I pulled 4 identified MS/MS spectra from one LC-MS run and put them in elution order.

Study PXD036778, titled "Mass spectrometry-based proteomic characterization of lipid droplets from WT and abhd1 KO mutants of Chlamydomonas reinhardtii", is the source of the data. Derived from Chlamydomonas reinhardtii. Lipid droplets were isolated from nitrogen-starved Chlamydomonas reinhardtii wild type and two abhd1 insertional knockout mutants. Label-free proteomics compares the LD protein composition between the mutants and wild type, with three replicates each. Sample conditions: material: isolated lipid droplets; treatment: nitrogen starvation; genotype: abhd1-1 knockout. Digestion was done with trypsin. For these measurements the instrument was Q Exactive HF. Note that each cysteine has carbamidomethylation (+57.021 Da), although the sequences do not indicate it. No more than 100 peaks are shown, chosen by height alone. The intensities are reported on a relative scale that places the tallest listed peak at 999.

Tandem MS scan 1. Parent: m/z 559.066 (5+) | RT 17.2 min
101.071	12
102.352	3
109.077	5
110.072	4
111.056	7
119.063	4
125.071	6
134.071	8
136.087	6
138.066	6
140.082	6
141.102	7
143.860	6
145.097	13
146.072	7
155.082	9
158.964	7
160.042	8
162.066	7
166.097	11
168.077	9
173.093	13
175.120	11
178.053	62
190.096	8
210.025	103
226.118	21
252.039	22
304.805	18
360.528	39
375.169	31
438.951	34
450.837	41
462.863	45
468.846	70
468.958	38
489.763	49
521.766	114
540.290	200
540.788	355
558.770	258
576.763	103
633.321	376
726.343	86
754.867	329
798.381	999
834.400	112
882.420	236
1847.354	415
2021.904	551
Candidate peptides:
1. TAPGAPGSSSSQPASGGEGEPQEEKHRR (prob. 0.90)
Modifications: none | Explained intensity: 48% | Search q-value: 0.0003 | Source protein: DOMON domain-containing protein (CHLRE_03g201300v5, A0A2K3DZF2) | Position in protein: 541-568
Fragment matches: 175.120 y1, 540.290 y8^2, 360.528 y8^3, 633.321 y10^2, 754.867 y13^2, 798.381 y14^2, 882.420 y16^2, 173.093 b2, 726.343 b9, 155.082 b2-18, 145.097 a2, 226.118 int QP, 101.071 immonium Q, 110.072 immonium H

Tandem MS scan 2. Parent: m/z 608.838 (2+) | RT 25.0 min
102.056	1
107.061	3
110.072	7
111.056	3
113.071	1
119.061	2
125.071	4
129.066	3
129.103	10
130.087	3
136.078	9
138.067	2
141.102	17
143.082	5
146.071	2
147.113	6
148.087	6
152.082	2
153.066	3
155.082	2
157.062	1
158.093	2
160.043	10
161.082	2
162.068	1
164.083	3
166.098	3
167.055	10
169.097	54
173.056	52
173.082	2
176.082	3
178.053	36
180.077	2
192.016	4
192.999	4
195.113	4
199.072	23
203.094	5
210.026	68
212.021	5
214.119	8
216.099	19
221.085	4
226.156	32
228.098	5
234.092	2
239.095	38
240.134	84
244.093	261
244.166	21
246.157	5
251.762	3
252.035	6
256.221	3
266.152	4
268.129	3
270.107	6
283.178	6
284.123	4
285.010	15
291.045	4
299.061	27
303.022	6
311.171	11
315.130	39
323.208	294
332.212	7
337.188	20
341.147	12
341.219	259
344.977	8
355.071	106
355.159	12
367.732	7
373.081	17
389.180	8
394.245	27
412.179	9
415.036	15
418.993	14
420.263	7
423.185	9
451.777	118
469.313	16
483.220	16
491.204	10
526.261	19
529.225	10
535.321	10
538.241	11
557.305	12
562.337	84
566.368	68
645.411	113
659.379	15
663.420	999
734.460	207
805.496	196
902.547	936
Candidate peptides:
1. DGAAPAAPPKPPK (prob. 0.99)
Modifications: none | Explained intensity: 83% | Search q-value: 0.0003 | Source protein: Phospholipid/glycerol acyltransferase domain-containing protein (CHLRE_05g248150v5, A0A2K3DS05) | Position in protein: 175-187
Fragment matches: 147.113 y1, 244.166 y2, 341.219 y3, 469.313 y4, 566.368 y5, 663.420 y6, 332.212 y6^2, 734.460 y7, 367.732 y7^2, 805.496 y8, 902.547 y9, 451.777 y9^2, 173.056 b2, 244.093 b3, 315.130 b4, 412.179 b5, 483.220 b6, 129.103 y1-18, 130.087 y1-17, 226.156 y2-18, 323.208 y3-18, 216.099 a3, 129.066 int GA, 141.102 int AP-28, 143.082 int AA, 169.097 int AP, 195.113 int PP, 240.134 int AAP, 266.152 int APP, 311.171 int AAPA, 337.188 int PAAP, 394.245 int APPK, 420.263 int PPKP, 562.337 int PAAPPK

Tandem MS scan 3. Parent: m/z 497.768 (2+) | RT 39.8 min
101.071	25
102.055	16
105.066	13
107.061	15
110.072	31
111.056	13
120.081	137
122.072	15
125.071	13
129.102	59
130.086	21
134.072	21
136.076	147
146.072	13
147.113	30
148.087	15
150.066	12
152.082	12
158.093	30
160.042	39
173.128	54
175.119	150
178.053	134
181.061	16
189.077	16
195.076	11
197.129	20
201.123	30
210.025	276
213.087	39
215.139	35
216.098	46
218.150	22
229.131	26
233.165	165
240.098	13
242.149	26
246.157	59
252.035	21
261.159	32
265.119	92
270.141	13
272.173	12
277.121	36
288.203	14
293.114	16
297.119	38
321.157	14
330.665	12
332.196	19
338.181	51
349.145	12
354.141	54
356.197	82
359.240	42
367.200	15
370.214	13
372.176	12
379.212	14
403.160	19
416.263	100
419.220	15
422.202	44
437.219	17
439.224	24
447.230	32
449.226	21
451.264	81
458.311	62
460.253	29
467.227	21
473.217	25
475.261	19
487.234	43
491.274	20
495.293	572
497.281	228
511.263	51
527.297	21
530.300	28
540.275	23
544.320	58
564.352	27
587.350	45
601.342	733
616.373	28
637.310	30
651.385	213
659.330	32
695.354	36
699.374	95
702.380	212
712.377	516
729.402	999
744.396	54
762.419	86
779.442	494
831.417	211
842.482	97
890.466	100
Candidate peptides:
1. SQQSLLYR (prob. 0.95)
Modifications: none | Explained intensity: 18% | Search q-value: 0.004 | Source protein: NAD-dependent epimerase/dehydratase domain-containing protein (CHLRE_16g650000v5, A8J9I9) | Position in protein: 165-172
Fragment matches: 175.119 y1, 338.181 y2, 451.264 y3, 564.352 y4, 651.385 y5, 779.442 y6, 216.098 b2, 158.093 y1-17, 321.157 y2-17, 762.419 y6-17, 890.466 y7-17, 101.071 immonium Q, 136.076 immonium Y

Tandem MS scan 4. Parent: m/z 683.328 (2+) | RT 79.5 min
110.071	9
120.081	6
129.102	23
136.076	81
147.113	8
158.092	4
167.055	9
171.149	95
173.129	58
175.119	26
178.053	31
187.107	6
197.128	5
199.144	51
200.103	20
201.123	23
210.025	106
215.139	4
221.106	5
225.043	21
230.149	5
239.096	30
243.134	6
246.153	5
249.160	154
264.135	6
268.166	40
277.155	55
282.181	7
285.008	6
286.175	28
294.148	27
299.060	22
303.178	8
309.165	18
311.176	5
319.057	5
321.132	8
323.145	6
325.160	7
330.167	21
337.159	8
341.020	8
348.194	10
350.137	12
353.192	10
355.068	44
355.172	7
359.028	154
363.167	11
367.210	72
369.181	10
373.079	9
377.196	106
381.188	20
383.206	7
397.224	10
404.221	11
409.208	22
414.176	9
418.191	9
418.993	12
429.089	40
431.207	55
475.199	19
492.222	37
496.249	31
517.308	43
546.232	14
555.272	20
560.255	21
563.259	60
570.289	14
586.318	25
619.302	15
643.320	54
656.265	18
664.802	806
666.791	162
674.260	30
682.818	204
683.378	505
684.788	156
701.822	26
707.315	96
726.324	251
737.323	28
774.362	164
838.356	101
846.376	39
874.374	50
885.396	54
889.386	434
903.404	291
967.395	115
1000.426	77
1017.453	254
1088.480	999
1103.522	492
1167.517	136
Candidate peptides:
1. VVSIEMFEHM(ox)K (prob. 0.90)
Modifications: oxidation on M10 | Explained intensity: 26% | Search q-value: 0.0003 | Source protein: Uncharacterized protein (CHLRE_09g398700v5, A0A2K3DCZ6) | Position in protein: 212-222
Fragment matches: 147.113 y1, 294.148 y2, 431.207 y3, 560.255 y4, 707.315 y5, 838.356 y6, 967.395 y7, 1167.517 y9, 199.144 b2, 286.175 b3, 129.102 y1-18, 230.149 y2-64, 367.210 y3-64, 414.176 y3-17, 496.249 y4-64, 643.320 y5-64, 774.362 y6-64, 903.404 y7-64, 475.199 y7-18^2, 1103.522 y9-64, 268.166 b3-18, 171.149 a2, 110.071 immonium H, 120.081 immonium F